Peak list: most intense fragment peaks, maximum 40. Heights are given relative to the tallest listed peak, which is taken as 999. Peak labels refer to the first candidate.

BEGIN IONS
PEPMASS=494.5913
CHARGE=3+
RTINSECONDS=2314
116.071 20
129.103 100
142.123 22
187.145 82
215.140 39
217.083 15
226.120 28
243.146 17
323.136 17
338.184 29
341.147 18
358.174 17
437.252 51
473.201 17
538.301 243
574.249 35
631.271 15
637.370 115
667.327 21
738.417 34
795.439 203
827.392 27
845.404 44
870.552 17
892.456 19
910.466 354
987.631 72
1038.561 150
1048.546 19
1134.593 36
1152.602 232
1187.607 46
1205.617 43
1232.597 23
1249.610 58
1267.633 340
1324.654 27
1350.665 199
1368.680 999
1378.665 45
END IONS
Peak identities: y2 = 338.18 | y3 = 437.25 | y4 = 538.30 | y5 = 637.37 | y6 = 738.42 | y7 = 795.44 | y8 = 910.47 | y9 = 1038.56 | y10 = 1152.60 | y11 = 1267.63 | y12 = 1368.68 | b2 = 215.14 | b8 = 845.40 | y8-18 = 892.46 | y10-18 = 1134.59 | y12-18 = 1350.67 | b8-18 = 827.39 | a2 = 187.15 | int TD = 217.08 | int NK = 243.15 | int DNK = 358.17 | int DNKD = 473.20
Best match: ITDNKDGTVTVRY
Reliability: 99%
Molecular formula: C63H104N18O23; Theoretical neutral mass: 1480.7522 Da; Precursor mass error: -0.1 ppm; Explained intensity: 84%; Cleavages seen: 11 of 12; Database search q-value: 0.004; From protein: Filamin-A (FLNA, P21333); Position in protein: 1820-1832; Protein's organism: Homo sapiens; Order taken from the database: R12-Y13

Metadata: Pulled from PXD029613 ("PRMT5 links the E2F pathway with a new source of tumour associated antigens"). In terms of species, the sample is from Homo sapiens. Recorded for this sample: strain: HCT116; material: colon cancer cells. There was no protease digestion in this experiment. The experiment used Orbitrap Fusion Lumos as its mass spectrometer.